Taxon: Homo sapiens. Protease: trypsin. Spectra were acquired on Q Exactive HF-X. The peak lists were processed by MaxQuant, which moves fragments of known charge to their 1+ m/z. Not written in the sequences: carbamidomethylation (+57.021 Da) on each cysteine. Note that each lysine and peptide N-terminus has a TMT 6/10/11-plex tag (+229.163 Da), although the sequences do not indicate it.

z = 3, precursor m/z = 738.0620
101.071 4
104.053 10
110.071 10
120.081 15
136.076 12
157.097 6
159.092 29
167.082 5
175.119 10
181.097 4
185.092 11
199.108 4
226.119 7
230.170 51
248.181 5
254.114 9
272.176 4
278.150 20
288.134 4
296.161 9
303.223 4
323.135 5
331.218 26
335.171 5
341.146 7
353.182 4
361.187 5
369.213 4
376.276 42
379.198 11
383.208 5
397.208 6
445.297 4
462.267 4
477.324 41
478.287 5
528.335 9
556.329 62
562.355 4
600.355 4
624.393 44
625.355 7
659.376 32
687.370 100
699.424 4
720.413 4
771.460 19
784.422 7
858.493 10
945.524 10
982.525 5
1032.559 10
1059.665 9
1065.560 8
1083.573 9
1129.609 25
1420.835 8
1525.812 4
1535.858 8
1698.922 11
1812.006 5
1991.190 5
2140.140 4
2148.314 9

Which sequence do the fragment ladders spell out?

A precursor at m/z 738.0620 with charge 3+ means a neutral mass of 2211.164 Da.

y ions in order from the C-terminus, measured from water plus a proton (19.018):
y1 376.276: +357.258 = K(+229.16)
y2 477.324: +101.048 = T
y3 624.393: +147.069 = F
y4 771.460: +147.067 = F
y5 858.493: +87.033 = S
y6 945.524: +87.031 = S
y7 1032.559: +87.035 = S
y8 1129.609: +97.050 = P
y? 1525.812: +396.203 = a gap, left open
The gap from the last y ion to the whole peptide (MH+) is 686.36, which corresponds to a gap, left open

b series from the N-terminal end, starting value H+ (1.007):
b1 331.218: +330.211 = T with the terminal +229.16
b3 556.329: +225.111 = tentatively P + Q, order unknown
b4 687.370: +131.041 = M
b5 784.422: +97.052 = P
b7 982.525: +198.103 = tentatively P + T, order unknown
b8 1083.573: +101.048 = T

These singly charged ions give only part of the sequence: T<gap 225.111>MP<gap 198.103>TPSSSFFTK.

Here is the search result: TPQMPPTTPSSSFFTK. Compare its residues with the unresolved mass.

Gap 225.111 -> PQ (225.111)
Gap 198.103 -> PT (198.100)
Whole peptide: calculated 2211.165 Da, measured 2211.164.

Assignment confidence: 0.99
Fragment assignments: {"y1": 376.28, "y2": 477.32, "y3": 624.39, "y4": 771.46, "y5": 858.49, "y6": 945.52, "y7": 1032.56, "y8": 1129.61, "y12": 1525.81, "b1": 331.22, "b3": 556.33, "b4": 687.37, "b5": 784.42, "b7": 982.53, "b8": 1083.57, "b8-H2O": 1065.56, "a1": 303.22, "a3": 528.34, "a4": 659.38, "internal PS-CO": 157.10, "internal PS-H2O": 167.08, "internal PT-H2O": 181.10, "internal PS": 185.09, "internal PT": 199.11, "internal PQ": 226.12, "internal PPT-H2O": 278.15, "internal PPT": 296.16, "internal PPTT": 397.21, "Q immonium": 101.07, "M immonium": 104.05, "F immonium": 120.08, "whole tag": 230.17}